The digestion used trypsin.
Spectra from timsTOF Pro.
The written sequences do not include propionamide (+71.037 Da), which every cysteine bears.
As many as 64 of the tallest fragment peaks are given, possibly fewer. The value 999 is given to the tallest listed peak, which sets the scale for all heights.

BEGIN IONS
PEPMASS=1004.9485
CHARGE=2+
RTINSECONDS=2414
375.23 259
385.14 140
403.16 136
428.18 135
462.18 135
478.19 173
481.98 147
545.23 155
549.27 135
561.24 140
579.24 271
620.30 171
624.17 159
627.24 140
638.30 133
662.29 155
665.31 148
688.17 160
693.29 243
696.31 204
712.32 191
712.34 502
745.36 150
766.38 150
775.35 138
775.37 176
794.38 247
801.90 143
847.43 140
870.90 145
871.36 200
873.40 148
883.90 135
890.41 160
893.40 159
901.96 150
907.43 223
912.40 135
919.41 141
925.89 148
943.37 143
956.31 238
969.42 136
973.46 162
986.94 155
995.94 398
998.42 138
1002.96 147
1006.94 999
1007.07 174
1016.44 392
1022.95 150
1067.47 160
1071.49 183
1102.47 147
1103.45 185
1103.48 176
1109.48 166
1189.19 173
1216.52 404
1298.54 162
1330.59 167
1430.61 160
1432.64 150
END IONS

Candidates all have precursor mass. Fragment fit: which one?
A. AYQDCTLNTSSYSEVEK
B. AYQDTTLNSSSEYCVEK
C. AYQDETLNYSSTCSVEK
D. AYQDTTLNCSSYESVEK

Answer: B
Matches (b and y ions) = 3 for A, 10 for B, 3 for C and 8 for D.

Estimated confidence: firm
Assignments:
| m/z | ion |
|---|---|
| 375.23 | y(3) +VEK |
| 549.27 | y(4) +C |
| 712.34 | y(5) +Y |
| 1102.47 | y(9) |
| 1216.52 | y(10) +N |
| 665.31 | y(11)++ +L |
| 969.42 | y(16)++ |
| 478.19 | b(4) |
| 579.24 | b(5) +T |
| 907.43 | b(8) +TLN |
| 998.42 | y(8)-NH3 |
| 561.24 | b(5)-H2O |
| 662.29 | b(6)-H2O |
| 775.35 | b(7)-H2O |
| 890.41 | b(8)-NH3 |
| 995.94 | precursor-H2O++ |